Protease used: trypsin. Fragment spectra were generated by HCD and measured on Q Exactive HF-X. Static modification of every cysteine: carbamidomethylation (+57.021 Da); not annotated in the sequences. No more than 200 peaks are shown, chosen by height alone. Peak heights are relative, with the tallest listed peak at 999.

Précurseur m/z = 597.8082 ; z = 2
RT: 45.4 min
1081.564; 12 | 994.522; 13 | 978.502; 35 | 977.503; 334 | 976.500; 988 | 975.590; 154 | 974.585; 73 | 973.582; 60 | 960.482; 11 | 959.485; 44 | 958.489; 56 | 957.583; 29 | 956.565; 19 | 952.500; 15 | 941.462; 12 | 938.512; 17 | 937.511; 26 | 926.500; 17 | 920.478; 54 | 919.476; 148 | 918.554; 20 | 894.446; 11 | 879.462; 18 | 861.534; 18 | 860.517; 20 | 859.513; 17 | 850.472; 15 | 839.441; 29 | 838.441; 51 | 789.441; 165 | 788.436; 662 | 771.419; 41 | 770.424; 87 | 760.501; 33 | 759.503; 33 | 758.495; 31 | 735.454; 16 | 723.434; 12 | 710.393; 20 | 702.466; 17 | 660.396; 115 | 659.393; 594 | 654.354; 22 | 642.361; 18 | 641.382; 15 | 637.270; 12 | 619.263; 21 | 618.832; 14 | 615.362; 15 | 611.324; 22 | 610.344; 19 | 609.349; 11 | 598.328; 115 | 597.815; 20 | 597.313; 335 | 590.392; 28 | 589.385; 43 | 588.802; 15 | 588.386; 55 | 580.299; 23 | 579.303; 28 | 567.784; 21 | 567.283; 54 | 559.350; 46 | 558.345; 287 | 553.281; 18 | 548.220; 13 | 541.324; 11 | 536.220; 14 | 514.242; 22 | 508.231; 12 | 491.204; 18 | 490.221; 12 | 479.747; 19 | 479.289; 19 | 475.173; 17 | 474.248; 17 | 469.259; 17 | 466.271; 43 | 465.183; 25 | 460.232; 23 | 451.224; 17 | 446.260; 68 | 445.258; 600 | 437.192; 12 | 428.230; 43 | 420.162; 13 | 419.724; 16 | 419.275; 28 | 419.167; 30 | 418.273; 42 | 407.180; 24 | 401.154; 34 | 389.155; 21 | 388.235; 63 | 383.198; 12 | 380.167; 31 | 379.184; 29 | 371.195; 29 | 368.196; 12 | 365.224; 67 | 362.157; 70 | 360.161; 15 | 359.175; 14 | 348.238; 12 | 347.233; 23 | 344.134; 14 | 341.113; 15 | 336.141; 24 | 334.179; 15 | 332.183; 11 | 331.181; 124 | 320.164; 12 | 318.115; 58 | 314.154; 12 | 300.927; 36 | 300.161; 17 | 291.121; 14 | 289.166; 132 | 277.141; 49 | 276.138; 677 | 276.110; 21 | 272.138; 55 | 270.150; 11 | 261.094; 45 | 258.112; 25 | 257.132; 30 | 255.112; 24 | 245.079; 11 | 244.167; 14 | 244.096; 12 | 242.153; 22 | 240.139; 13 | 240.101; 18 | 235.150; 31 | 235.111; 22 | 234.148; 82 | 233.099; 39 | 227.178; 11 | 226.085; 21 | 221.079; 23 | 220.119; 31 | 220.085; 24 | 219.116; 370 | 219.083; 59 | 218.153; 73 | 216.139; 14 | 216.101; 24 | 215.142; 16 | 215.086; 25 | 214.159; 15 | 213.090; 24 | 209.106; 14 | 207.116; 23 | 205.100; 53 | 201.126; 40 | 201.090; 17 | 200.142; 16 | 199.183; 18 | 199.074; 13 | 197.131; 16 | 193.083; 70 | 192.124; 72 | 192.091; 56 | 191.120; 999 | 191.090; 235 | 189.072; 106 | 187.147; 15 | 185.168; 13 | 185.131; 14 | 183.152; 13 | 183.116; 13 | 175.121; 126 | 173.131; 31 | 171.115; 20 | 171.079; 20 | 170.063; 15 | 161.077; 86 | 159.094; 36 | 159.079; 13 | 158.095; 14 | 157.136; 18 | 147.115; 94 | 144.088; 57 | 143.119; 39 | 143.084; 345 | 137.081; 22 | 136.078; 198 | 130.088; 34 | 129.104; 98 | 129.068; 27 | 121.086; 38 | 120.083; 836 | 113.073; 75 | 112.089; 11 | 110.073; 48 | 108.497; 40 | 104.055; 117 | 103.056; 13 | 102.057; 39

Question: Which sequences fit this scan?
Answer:
- AFGMETIGVNR (99%)

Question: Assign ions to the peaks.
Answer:
- 102.06: immonium E
- 104.06: immonium M
- 112.09: immonium R-NH3
- 120.08: immonium F
- 121.09: immonium F iso1
- 143.12: int IG-CO
- 158.10: y1-NH3
- 161.08: int GM-CO
- 171.12: int IG
- 175.12: y1
- 187.15: int TI-CO
- 189.07: int GM
- 191.12: a2
- 192.12: a2 iso1
- 197.13: int TI-H2O
- 205.10: int FG
- 215.14: int TI
- 219.12: b2
- 220.12: b2 iso1
- 233.10: int ME-CO
- 261.09: int ME
- 272.14: y2-NH3
- 276.14: b3
- 277.14: b3 iso1
- 289.17: y2
- 318.12: int GME
- 336.14: int FGM
- 379.18: a4
- 388.24: y3
- 407.18: b4
- 419.17: int GMET
- 428.23: y4-NH3
- 445.26: y4
- 446.26: y4 iso1
- 465.18: int FGME
- 479.75: y9-H2O²⁺
- 508.23: a5
- 536.22: b5
- 553.28: y10-H2O²⁺
- 558.35: y5
- 559.35: y5 iso1
- 588.80: parent-H2O²⁺
- 619.26: b6-H2O
- 637.27: b6
- 641.38: y6-H2O
- 642.36: y6-NH3
- 659.39: y6
- 660.40: y6 iso1
- 770.42: y7-H2O
- 788.44: y7
- 789.44: y7 iso1
- 919.48: y8
- 920.48: y8 iso1
- 958.49: y9-H2O
- 959.49: y9-H2O iso1
- 960.48: y9-H2O iso2
- 976.50: y9
- 977.50: y9 iso1
- 978.50: y9 iso2